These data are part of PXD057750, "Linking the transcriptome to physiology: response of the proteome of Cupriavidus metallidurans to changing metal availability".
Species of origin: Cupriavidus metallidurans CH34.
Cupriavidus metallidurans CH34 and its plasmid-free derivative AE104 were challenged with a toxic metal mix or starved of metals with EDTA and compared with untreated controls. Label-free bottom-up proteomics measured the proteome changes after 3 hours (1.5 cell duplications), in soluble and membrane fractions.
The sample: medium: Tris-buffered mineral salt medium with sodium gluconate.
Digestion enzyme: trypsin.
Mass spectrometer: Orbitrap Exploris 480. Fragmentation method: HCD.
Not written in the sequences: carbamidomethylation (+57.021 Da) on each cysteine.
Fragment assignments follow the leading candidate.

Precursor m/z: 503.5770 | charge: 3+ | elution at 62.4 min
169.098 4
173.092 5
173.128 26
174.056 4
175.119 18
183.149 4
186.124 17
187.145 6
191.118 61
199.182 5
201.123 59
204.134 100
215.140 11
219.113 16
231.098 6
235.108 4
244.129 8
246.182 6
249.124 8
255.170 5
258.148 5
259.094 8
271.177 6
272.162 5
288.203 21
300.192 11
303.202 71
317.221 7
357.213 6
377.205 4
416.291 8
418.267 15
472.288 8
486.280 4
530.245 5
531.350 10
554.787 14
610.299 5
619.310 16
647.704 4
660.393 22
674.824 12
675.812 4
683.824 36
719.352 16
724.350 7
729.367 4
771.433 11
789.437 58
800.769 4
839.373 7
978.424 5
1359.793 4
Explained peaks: 175.12: y(1), 288.20: y(2), 724.35: y(5), 839.37: y(6), 554.79: y(8)(2+), 619.31: y(9)(2+), 683.82: y(10)(2+), 719.35: y(11)(2+), 271.18: y(2)-NH3, 610.30: y(9)-H2O(2+), 674.82: y(10)-H2O(2+), 244.13: a(3)
Proposed sequence: AAEEIRN[Deamidated]EFCIR
ID confidence: 98%
Calculated mass: 1507.7089 Da
Precursor error: +0.2 ppm
Intensity explained: 21%
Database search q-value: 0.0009
Organism: Cupriavidus metallidurans
Measured neutral mass: 1507.709 Da